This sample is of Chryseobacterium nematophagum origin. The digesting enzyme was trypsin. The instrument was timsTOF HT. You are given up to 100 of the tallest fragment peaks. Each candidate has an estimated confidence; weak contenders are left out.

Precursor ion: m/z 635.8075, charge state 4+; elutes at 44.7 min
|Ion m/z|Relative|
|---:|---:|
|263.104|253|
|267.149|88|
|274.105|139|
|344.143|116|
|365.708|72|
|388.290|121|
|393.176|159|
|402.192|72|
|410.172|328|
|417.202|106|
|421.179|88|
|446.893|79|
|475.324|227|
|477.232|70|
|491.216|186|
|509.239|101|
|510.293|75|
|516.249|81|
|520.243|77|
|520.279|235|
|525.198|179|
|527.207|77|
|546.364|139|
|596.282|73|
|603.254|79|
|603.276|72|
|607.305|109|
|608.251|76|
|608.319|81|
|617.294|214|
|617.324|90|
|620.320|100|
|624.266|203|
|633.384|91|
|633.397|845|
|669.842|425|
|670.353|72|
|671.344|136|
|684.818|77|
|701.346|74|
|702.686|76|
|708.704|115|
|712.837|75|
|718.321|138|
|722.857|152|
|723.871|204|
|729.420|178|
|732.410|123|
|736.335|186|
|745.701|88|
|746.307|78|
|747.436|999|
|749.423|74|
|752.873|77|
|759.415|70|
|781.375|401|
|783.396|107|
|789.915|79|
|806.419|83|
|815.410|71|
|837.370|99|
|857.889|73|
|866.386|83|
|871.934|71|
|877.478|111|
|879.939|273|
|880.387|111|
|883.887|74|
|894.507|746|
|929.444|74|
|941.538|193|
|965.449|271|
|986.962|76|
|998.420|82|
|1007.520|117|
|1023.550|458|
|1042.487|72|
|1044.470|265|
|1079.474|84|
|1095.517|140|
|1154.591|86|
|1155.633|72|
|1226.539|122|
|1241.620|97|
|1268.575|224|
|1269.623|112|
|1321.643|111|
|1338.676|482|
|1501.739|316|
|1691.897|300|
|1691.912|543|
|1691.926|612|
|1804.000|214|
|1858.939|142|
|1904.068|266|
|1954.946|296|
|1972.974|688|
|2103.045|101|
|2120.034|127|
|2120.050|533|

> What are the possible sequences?
SADFFDVEKYPSMEFNSASIKK [99%]

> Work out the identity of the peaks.
y3+ = 388.290 | y4+ = 475.324 | y5+ = 546.364 | y6+ = 633.397 | y7+ = 747.436 | y8+ = 894.507 | y9+ = 1023.550 | y10+ = 1154.591 | y11+ = 1241.620 | y12+ = 1338.676 | y12++ = 669.842 | y12+++ = 446.893 | y13+ = 1501.739 | y14++ = 815.410 | y15++ = 879.939 | y17+ = 1972.974 | y18+ = 2120.034 | b3+ = 274.105 | b4+ = 421.179 | b9++ = 520.243 | y7-H2O+ = 729.420 | y7-NH3++ = 365.708 | y8-NH3+ = 877.478 | y12-NH3+ = 1321.643 | y14-H2O++ = 806.419 | y17-H2O+ = 1954.946 | y18-NH3+ = 2103.045 | b12-H2O++ = 684.818 | a4+ = 393.176 | internal DF = 263.104 | internal DFF = 410.172 | internal FDVE = 491.216 | internal FFDV = 509.239 | internal VEKY = 520.279 | internal DFFD = 525.198

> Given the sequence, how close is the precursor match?
The computed m/z is 635.8058; the error is therefore +2.7 ppm.

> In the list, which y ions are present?
y3, y4, y5, y6, y7, y8, y9, y10, y11, y12, y13, y14, y15, y17 and y18.

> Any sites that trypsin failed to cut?
2 missed: after K9 and K21.

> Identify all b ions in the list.
b3, b4 and b9.